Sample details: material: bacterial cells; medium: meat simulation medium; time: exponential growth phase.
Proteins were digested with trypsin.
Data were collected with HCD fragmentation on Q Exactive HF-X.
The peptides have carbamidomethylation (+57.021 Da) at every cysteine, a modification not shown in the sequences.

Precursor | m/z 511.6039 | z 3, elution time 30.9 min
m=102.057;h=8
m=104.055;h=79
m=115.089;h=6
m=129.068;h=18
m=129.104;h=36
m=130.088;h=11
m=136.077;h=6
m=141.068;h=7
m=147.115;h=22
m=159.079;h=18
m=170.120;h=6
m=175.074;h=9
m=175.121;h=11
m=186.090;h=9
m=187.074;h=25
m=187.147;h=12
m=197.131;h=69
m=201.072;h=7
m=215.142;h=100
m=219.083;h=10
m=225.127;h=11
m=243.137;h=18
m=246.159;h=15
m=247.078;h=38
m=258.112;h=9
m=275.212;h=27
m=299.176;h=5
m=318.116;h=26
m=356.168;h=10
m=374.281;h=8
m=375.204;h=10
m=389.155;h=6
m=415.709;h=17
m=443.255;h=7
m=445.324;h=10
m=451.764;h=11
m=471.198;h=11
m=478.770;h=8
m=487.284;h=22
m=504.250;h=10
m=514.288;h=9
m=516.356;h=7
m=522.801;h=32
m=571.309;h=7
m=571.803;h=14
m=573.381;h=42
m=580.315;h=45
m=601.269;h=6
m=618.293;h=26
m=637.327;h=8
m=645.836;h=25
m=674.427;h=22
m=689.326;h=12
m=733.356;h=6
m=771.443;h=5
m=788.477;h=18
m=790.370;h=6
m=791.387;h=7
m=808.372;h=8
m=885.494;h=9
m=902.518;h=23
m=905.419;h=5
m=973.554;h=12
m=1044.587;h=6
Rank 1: EIMDAANNTGAAVKK (99%)
Modifications: none
Error: +15.3 ppm
Matched intensity: 76%
Cleavages seen: 13 of 14
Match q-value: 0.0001
Observed mass: 1531.790 Da
Residues whose order the peaks leave open: E1-I2
Matched peaks:
mz,ion
102.057,a1
104.055,Imm-M
129.068,internal GA
129.104,y1-H2O
130.088,y1-NH3
141.068,internal TG-H2O
147.115,y1
159.079,internal TG
186.090,internal AN
187.074,internal DA
215.142,a2
219.083,internal MD-CO
225.127,b2-H2O
243.137,b2
247.078,internal MD
258.112,internal DAA
275.212,y2
299.176,internal GAAV
318.116,internal MDA
356.168,b3-H2O
374.281,y3
389.155,internal MDAA
445.324,y4
451.764,y9++
471.198,b4-H2O
478.770,y10-NH3++
487.284,y10++
514.288,y11-NH3++
516.356,y5
522.801,y11++
571.309,y12-H2O++
571.803,y12-NH3++
573.381,y6
580.315,y12++
637.327,y13-NH3++
645.836,y13++
674.427,y7
771.443,y8-NH3
788.477,y8
885.494,y9-NH3
902.518,y9
973.554,y10
1044.587,y11